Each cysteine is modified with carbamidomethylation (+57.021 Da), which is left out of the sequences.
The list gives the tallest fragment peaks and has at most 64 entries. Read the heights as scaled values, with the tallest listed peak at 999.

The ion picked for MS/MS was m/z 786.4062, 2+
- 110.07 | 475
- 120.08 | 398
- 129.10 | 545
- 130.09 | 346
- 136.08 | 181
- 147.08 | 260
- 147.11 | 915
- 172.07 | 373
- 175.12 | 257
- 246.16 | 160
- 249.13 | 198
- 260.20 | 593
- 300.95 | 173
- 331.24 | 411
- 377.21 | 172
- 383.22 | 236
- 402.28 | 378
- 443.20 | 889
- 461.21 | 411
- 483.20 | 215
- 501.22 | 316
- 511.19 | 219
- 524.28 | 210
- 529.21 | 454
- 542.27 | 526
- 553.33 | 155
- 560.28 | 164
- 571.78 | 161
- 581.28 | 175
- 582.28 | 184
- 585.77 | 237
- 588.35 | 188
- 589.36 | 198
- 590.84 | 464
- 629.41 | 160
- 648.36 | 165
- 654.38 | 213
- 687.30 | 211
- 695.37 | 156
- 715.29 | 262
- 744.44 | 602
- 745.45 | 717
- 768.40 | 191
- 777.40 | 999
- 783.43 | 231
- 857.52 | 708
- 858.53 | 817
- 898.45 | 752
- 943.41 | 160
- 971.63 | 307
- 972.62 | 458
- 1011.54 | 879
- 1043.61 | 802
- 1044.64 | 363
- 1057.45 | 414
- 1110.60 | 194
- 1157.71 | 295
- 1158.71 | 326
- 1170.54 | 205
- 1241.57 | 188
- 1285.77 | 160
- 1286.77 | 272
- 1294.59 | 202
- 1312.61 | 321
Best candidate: EFDHWLDNIAAIK 99%
Monoisotopic mass: 1570.7780 Da
Explained intensity: 44%
Bond coverage: 11 of 12
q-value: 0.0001
Protein match: Isopentenyl-diphosphate delta-isomerase (fni, A0A291KEN9)
Protein's organism: Brochothrix thermosphacta
Neutral mass: 1570.798 Da
Order not shown by the fragments: E1-F2
Interpreted peaks:
mz,ion
147.11,y1
260.20,y2
331.24,y3
402.28,y4
629.41,y6
744.44,y7
857.52,y8
590.84,y10(2+)
648.36,y11(2+)
529.21,b4
715.29,b5
943.41,b7
1057.45,b8
1170.54,b9
585.77,b9(2+)
1241.57,b10
1312.61,b11
129.10,y1-H2O
130.09,y1-NH3
249.13,a2
501.22,a4
687.30,a5
777.40,prec-H2O(2+)
110.07,imm(H)
120.08,imm(F)

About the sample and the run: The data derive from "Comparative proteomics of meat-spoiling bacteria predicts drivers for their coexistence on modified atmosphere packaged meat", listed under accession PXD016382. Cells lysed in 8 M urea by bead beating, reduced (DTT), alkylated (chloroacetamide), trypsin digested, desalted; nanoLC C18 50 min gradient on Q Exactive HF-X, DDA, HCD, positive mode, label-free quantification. The proteins were cleaved with trypsin. MS2 spectra: HCD, acquired on Q Exactive HF-X.